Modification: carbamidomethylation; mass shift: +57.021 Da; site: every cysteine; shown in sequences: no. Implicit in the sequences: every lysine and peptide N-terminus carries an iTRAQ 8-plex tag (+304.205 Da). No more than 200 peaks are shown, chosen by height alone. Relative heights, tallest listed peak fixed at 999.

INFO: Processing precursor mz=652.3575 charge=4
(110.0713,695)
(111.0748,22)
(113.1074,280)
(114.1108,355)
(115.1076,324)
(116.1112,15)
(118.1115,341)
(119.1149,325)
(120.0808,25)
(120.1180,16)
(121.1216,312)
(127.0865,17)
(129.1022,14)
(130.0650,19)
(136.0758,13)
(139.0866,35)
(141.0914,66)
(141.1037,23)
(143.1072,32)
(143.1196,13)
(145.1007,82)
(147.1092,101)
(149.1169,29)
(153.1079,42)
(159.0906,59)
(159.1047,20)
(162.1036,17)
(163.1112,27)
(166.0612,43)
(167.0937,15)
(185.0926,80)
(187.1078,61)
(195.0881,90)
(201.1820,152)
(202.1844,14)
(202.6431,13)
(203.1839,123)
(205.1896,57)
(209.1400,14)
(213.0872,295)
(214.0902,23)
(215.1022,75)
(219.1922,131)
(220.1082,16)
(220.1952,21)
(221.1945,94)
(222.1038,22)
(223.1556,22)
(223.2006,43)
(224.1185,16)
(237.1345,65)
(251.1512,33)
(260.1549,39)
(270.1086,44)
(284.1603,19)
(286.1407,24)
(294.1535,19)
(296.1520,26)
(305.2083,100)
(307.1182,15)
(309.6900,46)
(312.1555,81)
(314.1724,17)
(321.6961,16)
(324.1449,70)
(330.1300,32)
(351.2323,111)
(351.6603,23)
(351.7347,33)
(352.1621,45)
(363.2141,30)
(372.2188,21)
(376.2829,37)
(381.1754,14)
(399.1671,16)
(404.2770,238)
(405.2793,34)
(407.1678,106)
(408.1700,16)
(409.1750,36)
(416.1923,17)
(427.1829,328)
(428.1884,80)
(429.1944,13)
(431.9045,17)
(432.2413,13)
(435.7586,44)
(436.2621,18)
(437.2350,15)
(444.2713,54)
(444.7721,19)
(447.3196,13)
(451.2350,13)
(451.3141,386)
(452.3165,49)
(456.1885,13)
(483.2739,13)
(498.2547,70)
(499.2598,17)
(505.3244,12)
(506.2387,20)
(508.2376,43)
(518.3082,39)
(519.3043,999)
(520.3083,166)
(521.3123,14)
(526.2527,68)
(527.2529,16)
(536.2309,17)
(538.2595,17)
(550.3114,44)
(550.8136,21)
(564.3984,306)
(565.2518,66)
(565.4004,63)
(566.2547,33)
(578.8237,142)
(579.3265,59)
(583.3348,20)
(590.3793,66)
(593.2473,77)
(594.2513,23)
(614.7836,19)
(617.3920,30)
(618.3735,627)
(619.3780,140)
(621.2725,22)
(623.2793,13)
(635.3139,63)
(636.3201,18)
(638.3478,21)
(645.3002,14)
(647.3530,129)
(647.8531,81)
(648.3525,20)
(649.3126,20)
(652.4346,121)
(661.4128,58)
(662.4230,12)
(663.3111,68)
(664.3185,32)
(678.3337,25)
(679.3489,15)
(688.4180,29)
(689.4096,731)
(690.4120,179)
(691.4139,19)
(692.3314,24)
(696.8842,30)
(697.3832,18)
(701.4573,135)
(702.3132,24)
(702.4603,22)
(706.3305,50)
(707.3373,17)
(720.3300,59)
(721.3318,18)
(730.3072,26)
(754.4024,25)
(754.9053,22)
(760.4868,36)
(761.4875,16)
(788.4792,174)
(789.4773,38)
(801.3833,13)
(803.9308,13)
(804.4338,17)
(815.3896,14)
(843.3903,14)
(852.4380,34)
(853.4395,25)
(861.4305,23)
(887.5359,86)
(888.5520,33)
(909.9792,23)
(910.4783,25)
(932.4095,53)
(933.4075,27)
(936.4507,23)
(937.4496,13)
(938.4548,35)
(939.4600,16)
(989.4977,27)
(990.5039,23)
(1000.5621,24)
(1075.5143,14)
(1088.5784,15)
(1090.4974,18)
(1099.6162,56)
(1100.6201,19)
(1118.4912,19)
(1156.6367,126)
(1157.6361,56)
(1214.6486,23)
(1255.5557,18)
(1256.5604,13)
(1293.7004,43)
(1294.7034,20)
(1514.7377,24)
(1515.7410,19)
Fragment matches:
y1 451.3141
y2 564.3984
y3 701.4573
y3^2+ 351.2323
y4 887.5359
y4^2+ 444.2713
y6^2+ 550.3114
y7 1156.6367
y7^2+ 578.8237
y8 1293.7004
y8^2+ 647.3530
y8^3+ 431.9045
y9^2+ 696.8842
y11^2+ 803.9308
y13^2+ 909.9792
b1 404.2770
b2 519.3043
b3 618.3735
b4 689.4096
b5 788.4792
b7 1000.5621
b8 1099.6162
b9 1214.6486
b12^2+ 754.4024
y4-17^2+ 435.7586
y8-18^2+ 638.3478
y12-18^2+ 852.4380
a1 376.2829
a3 590.3793
a4 661.4128
a5 760.4868
internal HG-28 167.0937
internal PD-28 185.0926
internal DV-28 187.1078
internal HG 195.0881
internal VH-28 209.1400
internal PD 213.0872
internal DV 215.1022
internal HL-28 223.1556
internal VH 237.1345
internal HL 251.1512
internal GPD 270.1086
internal DVA 286.1407
internal VHG 294.1535
internal VPD 312.1555
internal WH 324.1449
internal DVD 330.1300
internal DVH 352.1621
internal PDW 399.1671
internal HGPD 407.1678
internal PDVD 427.1829
internal DVDV 429.1944
internal GPDW 456.1885
H immonium 110.0713
W immonium 159.0906
tag ion 305.2083
reporter 113.1074
reporter 114.1108
reporter 115.1076
reporter 116.1112
reporter 118.1115
reporter 119.1149
reporter 120.1180
reporter 121.1216
H immonium 13C 111.0748
internal PD 13C 214.0902
y3^2+ 13C 351.7347
b1 13C 405.2793
internal HGPD 13C 408.1700
internal PDVD 13C 428.1884
y8^3+ 13C 432.2413
y4-17^2+ 13C 436.2621
y4^2+ 13C 444.7721
y1 13C 452.3165
b2 13C 520.3083
b2 13C2 521.3123
y6^2+ 13C 550.8136
y2 13C 565.4004
y7^2+ 13C 579.3265
b3 13C 619.3780
y8^2+ 13C 647.8531
y8^2+ 13C2 648.3525
b4 13C 690.4120
b4 13C2 691.4139
y9^2+ 13C 697.3832
y3 13C 702.4603
b12^2+ 13C 754.9053
a5 13C 761.4875
b5 13C 789.4773
y11^2+ 13C 804.4338
y13^2+ 13C 910.4783
b8 13C 1100.6201
y7 13C 1157.6361
y8 13C 1294.7034
Best candidate: VDVAVPDVDVHGPDWHLK - 0.99
PTMs: only the fixed ones | Precursor mass error: -4.0 ppm | Explained intensity: 75% | Backbone bonds with an ion: 15 of 17 | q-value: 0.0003 | Organism: Capra hircus

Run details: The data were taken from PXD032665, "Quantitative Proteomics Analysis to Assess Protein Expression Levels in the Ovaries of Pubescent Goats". The sample was sourced from Capra hircus. Conditions of this sample: strain: Anhui white goat; material: ovary; itraq mix: prepubertal and pubertal ovaries. The protease here was trypsin. Tandem mass spectra were obtained on Q Exactive HF.